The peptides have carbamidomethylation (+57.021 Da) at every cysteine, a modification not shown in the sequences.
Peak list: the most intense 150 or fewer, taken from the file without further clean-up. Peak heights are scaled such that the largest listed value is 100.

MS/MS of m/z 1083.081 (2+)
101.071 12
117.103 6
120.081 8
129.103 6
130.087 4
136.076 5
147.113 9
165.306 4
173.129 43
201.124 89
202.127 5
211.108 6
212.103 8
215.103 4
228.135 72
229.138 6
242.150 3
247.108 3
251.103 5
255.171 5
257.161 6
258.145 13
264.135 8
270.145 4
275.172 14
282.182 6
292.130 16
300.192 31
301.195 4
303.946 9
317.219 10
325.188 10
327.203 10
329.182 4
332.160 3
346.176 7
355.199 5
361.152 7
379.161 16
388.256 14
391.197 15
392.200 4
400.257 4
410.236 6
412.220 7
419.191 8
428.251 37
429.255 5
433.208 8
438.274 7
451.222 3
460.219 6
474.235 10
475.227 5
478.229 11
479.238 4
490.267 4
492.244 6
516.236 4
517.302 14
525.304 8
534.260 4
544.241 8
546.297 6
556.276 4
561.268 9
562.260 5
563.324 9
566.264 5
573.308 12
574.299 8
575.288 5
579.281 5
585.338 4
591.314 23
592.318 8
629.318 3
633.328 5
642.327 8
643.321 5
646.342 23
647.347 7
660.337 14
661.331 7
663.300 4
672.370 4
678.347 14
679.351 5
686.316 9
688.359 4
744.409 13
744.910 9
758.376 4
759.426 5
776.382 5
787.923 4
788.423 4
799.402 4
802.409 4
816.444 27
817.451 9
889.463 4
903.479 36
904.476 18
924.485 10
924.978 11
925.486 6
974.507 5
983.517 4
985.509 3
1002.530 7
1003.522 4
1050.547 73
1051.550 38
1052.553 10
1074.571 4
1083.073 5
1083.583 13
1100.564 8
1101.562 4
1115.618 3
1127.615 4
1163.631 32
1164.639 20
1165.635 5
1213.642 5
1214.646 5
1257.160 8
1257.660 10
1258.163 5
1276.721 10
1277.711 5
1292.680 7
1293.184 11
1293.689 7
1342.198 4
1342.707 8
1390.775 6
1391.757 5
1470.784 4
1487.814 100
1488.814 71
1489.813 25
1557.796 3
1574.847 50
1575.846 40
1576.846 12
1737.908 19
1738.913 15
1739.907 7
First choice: TVVQYSPNLIFSGIEEIQK (near certain)
Elemental formula: C99H157N23O31 | Theoretical neutral mass: 2164.1416 Da | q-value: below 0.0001 | Source protein: Integrin alpha-1 (Itga1, Q3V3R4) | Position in protein: 856-874 | Taxon: Mus musculus | Precursor neutral mass: 2164.147 Da
Peaks accounted for: 1487.814 y_13, 201.124 b_2, 1050.547 y_9, 228.135 int(VQ), 1488.814 y_13+i, 1574.847 y_14, 173.129 a_2, 1575.846 y_14+i, 1051.550 y_9+i, 428.251 b_4, 903.479 y_8, 1163.631 y_10, 300.192 b_3, 816.444 y_7, 1489.813 y_13+2i, 591.314 b_5, 646.342 y_5, 1164.639 y_10+i, 1737.908 y_15, 904.476 y_8+i, 292.130 int(QY), 379.161 int(QYS), 1738.913 y_15+i, 391.197 int(VQY), 678.347 b_6, 517.302 y_4, 660.337 b_6-H2O, 275.172 y_2, 388.256 y_3, 258.145 y_2-NH3, 744.409 y_13^2, 1576.846 y_14+2i, 573.308 b_5-H2O, 101.071 imm. Q, 478.229 int(VQYS), 325.188 int(PNL), 1052.553 y_9+2i, 327.203 int(VVQ), 924.485 y_16-H2O^2, 1276.721 y_11, 817.451 y_7+i, 147.113 y_1, 744.910 y_13^2+i, 212.103 int(PN), 120.081 imm. F, 264.135 int(QY-CO), 592.318 b_5+i, 1002.530 b_9, 1739.907 y_15+2i, 361.152 int(QYS-H2O), 412.220 int(SPNL), 647.347 y_5+i, 438.274 int(PNLI), 282.182 b_3-H2O, 229.138 int(VQ)+i, 410.236 b_4-H2O, 257.161 y_2-H2O, 129.103 y_1-H2O, 136.076 imm. Y, 759.426 y_6, 429.255 b_4+i, 1165.635 y_10+2i, 202.127 b_2+i, 251.103 int(YS), 974.507 y_17-NH3^2, 1083.073 parent^2, 679.351 b_6+i, 787.923 y_14^2, 490.267 int(VVQY), 1470.784 y_13-NH3, 585.338 int(PNLIF), 788.423 y_14^2+i, 672.370 int(PNLIFS), 758.376 b_7-NH3, 130.087 y_1-NH3, 301.195 b_3+i, 400.257 a_4, 392.200 int(VQY)+i, 1074.571 parent-NH3^2, 1115.618 b_10, 985.509 b_9-NH3, 242.150 int(IQ), 629.318 y_5-NH3

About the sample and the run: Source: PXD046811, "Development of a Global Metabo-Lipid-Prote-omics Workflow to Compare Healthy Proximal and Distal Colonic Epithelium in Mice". Origin (species): Mus musculus. Recorded for this sample: genotype: wild type; health: healthy. Peptides were generated by digestion with trypsin. The mass spectrometer used was Q Exactive HF-X, with HCD as the fragmentation method.